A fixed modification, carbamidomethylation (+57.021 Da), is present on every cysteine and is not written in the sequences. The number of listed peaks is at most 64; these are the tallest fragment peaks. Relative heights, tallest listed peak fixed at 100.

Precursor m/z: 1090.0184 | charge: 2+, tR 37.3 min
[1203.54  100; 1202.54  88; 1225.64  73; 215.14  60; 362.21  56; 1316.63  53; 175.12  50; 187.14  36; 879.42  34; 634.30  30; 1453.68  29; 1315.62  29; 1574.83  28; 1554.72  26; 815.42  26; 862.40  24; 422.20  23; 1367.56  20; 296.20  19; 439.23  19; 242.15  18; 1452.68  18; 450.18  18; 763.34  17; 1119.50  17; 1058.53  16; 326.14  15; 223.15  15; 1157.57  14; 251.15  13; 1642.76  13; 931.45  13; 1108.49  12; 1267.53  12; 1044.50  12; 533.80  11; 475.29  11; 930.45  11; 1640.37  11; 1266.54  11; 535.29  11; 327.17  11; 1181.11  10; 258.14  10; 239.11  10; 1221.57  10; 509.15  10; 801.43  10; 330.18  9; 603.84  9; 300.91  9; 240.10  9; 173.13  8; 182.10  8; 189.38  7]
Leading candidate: TIFLSTHIM[Oxidation]QEVEAICDR [very high]
Modified residues: oxidation on M9
Formula: C93H151N25O31S2
Precursor mass error: -10.4 ppm
Intensity explained: 51%
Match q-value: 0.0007
Protein's organism: Flavobacterium johnsoniae
Precursor neutral mass: 2178.022 Da
Residues the ladder does not order: T1-I2, S5-I8, Q10-E11, A14-I15, C16-D17
Interpreted peaks: 175.12 [y1], 187.14 [a2], 215.14 [b2], 326.14 [internal STH], 362.21 [b3], 439.23 [internal LSTH], 450.18 [y3], 475.29 [b4], 634.30 [y5], 763.34 [y6], 862.40 [y7], 1119.50 [y9], 1202.54 [y10-CH4SO], 1203.54 [y10-CH4SO M+1], 1266.54 [y10], 1267.53 [y10 M+1], 1315.62 [y11-CH4SO], 1452.68 [y12-CH4SO], 1453.68 [y12-CH4SO M+1]

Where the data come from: Species: Flavobacterium johnsoniae UW101. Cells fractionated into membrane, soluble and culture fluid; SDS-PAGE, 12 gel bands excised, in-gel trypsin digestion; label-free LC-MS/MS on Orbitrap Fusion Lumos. The sample: strain: UW101; material: soluble fraction; extract: SDS-PAGE gel bands, trypsin digest. Proteins were cut into peptides with trypsin. MS used: Orbitrap Fusion Lumos.